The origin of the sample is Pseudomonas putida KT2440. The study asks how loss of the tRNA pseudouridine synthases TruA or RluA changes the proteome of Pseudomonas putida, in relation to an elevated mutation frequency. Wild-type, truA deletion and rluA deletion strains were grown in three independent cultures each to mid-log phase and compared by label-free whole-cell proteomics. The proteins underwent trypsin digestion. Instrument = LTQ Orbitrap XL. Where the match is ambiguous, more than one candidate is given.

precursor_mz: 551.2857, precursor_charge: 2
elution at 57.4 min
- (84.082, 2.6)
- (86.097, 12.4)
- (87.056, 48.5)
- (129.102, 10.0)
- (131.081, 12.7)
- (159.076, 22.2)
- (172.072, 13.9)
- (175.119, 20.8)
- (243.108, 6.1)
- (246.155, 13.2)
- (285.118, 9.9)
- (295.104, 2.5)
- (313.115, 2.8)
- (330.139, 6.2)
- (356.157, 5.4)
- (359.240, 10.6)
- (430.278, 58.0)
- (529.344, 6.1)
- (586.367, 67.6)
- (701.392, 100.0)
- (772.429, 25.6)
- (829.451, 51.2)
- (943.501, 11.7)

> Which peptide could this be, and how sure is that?
ASNGADGVALAR [99%]

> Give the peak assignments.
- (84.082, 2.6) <unassigned>
- (86.097, 12.4) <immonium L/I>
- (87.056, 48.5) <immonium N>
- (129.102, 10.0) <unassigned>
- (131.081, 12.7) <a(2)>
- (159.076, 22.2) <b(2)>
- (172.072, 13.9) <internal-NG>
- (175.119, 20.8) <y(1)>
- (243.108, 6.1) <internal-NGA>
- (246.155, 13.2) <y(2)>
- (285.118, 9.9) <unassigned>
- (295.104, 2.5) <unassigned>
- (313.115, 2.8) <b(4)-NH3>
- (330.139, 6.2) <b(4)>
- (356.157, 5.4) <unassigned>
- (359.240, 10.6) <y(3)>
- (430.278, 58.0) <y(4)>
- (529.344, 6.1) <y(5)>
- (586.367, 67.6) <y(6)>
- (701.392, 100.0) <y(7)>
- (772.429, 25.6) <y(8)>
- (829.451, 51.2) <y(9)>
- (943.501, 11.7) <y(10)>

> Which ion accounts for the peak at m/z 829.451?
The peak at m/z 829.451 comes from y(9), that is, the last 9 residues (GADGVALAR), charge 1+.